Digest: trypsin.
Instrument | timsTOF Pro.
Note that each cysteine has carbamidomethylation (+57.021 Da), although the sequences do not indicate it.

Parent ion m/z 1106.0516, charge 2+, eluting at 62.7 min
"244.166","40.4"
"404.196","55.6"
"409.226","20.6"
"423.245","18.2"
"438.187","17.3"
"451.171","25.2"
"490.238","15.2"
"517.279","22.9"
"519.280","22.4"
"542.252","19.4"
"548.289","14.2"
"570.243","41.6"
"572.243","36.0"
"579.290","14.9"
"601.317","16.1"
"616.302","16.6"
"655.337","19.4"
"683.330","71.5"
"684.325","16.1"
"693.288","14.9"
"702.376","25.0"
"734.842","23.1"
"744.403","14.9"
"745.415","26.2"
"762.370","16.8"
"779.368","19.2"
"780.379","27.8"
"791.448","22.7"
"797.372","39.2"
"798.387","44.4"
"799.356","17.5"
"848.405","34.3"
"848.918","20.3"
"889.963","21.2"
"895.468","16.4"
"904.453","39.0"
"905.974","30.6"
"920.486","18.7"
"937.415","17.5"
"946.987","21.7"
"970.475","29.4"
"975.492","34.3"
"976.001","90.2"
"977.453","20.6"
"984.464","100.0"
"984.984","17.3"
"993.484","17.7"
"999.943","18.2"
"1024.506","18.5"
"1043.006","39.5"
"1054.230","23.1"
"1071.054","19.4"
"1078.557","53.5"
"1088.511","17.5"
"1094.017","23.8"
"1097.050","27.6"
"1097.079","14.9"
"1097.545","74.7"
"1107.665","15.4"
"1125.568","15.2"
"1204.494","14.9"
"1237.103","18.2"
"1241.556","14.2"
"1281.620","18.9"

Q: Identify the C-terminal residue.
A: K = lysine.

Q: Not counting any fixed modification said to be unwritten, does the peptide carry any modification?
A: No reportable modification.

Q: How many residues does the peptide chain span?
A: Length: 19 residues.

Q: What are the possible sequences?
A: FNGGGHLNHSIFWQVLCPK
Estimated confidence: 0.99

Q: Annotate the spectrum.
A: 244.166 y2+; 404.196 y3+; 517.279 y4+; 570.243 b6+; 683.330 b7+; 744.403 y6+; 779.368 b8-H2O+; 797.372 b8+; 798.387 b14++; 889.963 y14++; 904.453 b16++; 946.987 y16++; 975.492 y17++; 984.464 b17++; 1097.050 p-H2O++; 1097.545 p-NH3++; 1281.620 b12+

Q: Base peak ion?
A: m/z 984.464 represents b17++, namely the first 17 residues (FNGGGHLNHSIFWQVLC), charge 2+.